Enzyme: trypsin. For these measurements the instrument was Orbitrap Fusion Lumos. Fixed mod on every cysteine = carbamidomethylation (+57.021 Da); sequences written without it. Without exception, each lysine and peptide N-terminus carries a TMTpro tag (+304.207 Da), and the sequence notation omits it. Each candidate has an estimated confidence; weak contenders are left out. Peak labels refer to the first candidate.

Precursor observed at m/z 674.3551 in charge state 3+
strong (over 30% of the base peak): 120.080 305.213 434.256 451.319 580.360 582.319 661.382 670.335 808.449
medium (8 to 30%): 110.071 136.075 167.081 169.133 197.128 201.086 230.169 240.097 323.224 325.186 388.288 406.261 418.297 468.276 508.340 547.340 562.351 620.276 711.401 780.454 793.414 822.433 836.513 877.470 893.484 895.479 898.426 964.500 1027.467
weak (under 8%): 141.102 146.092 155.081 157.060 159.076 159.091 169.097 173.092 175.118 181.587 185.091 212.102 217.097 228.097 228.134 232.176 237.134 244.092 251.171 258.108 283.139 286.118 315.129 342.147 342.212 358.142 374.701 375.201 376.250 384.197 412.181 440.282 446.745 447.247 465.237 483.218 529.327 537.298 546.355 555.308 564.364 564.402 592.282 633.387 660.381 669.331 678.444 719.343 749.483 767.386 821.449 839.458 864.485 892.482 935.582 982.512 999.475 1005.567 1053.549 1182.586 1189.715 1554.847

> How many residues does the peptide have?
The peptide is 12 residues long.

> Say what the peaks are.
451.319 y1; 580.360 y2; 711.401 y3; 839.458 y4; 434.256 b1; 547.340 b2; 661.382 b3; 808.449 b4; 895.479 b5; 982.512 b6; 1053.549 b7; 1182.586 b8; 562.351 y2-H2O; 821.449 y4-H2O; 822.433 y4-NH3; 529.327 b2-H2O; 877.470 b5-H2O; 964.500 b6-H2O; 406.261 a1; 633.387 a3; 780.454 a4; 159.076 SA internal; 173.092 AE-CO internal; 201.086 AE internal; 228.134 LN internal; 240.097 EQ-H2O internal; 258.108 EQ internal; 375.201 LNF internal; 120.080 imm. F; 305.213 intact tag

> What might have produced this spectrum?
1. ELNFSSAEQMEK | 99%

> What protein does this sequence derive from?
Retinal rod rhodopsin-sensitive cGMP 3',5'-cyclic phosphodiesterase subunit delta (Pde6d, O55057), residues 62 to 73.

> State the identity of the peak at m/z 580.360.
m/z 580.360 represents y2, namely the last 2 residues (EK), charge 1+.

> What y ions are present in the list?
y1, y2, y3 and y4.

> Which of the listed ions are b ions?
b1, b2, b3, b4, b5, b6, b7 and b8.